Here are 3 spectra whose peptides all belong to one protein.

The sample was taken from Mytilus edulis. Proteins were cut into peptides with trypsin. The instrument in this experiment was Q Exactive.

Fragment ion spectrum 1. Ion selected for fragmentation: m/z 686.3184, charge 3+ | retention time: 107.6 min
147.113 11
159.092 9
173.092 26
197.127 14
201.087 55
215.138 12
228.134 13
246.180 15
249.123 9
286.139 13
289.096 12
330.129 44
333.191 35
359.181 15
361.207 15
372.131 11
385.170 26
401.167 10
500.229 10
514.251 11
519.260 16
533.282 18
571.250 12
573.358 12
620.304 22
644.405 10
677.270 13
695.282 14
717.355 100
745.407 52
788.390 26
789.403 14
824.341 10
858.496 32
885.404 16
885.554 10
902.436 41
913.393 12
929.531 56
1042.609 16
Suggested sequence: ASFC[+57.0215]QTFAEINAPTGEWK (high)
Identified fragments: 717.355 -> y6 | 902.436 -> y8 | 333.191 -> y2 | 788.390 -> y7 | 385.170 -> int(PTGE) | 620.304 -> y5 | 885.404 -> y8-NH3 | 519.260 -> y4 | 359.181 -> y6^2 | 695.282 -> b6 | 677.270 -> b6-H2O | 571.250 -> int(PTGEW) | 913.393 -> b8 | 147.113 -> y1 | 824.341 -> b7-H2O | 159.092 -> imm(W)

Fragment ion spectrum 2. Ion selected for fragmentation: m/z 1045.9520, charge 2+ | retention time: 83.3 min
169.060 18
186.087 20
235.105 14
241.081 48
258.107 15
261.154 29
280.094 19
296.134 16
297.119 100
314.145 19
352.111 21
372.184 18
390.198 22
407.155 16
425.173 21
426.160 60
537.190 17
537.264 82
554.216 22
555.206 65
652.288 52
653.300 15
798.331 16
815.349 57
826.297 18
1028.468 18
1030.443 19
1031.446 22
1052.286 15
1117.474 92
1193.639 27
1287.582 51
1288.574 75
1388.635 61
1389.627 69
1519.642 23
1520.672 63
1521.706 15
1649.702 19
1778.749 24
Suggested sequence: QGQEEMTGISSQYDFENK (high)
Identified fragments: 297.119 -> b3-NH3 | 1117.474 -> y9 | 537.264 -> y4 | 1288.574 -> y11 iso1 | 1389.627 -> y12 iso1 | 555.206 -> b5-NH3 | 1388.635 -> y12 | 426.160 -> b4-NH3 | 815.349 -> y6 | 652.288 -> y5 | 1287.582 -> y11 | 261.154 -> y2 | 390.198 -> y3 | 554.216 -> b5-H2O | 1031.446 -> y8 iso1 | 425.173 -> b4-H2O | 186.087 -> b2 | 314.145 -> b3 | 1030.443 -> y8 | 169.060 -> b2-NH3 | 372.184 -> y3-H2O | 296.134 -> b3-H2O | 407.155 -> int(QYD) | 798.331 -> y6-NH3 | 258.107 -> int(QE)

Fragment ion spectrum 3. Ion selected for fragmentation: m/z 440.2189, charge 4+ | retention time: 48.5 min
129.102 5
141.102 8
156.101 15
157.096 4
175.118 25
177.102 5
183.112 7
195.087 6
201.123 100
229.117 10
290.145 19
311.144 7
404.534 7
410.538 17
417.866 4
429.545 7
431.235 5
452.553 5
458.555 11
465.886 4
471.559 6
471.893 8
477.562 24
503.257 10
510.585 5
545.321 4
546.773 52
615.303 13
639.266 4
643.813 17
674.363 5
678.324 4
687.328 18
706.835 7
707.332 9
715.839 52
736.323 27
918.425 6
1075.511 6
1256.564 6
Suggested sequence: DIVGSGHSIRPGYEDR (high)
Identified fragments: 201.123 -> a2 | 715.839 -> y13^2 | 546.773 -> y9^2 | 736.323 -> y6 | 175.118 -> y1 | 477.562 -> y13^3 | 290.145 -> y2 | 687.328 -> y12^2 | 643.813 -> y11^2 | 410.538 -> y10^3 | 615.303 -> y10^2 | 458.555 -> y12^3 | 229.117 -> b2 | 503.257 -> y8^2 | 707.332 -> y13-NH3^2 | 429.545 -> y11^3 | 706.835 -> y13-H2O^2 | 1075.511 -> y9-NH3 | 195.087 -> int(GH) | 510.585 -> y14^3 | 129.102 -> int(VG-CO) | 678.324 -> y12-H2O^2 | 639.266 -> y5 | 157.096 -> int(VG)

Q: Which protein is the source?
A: Uncharacterized protein (MEDL_11222, A0A8S3QT49).

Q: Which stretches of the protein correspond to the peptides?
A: DIVGSGHSIRPGYEDR (438-453), ASFCQTFAEINAPTGEWK (495-512), QGQEEMTGISSQYDFENK (560-577).

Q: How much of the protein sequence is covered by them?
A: 52/1413 residues (4%).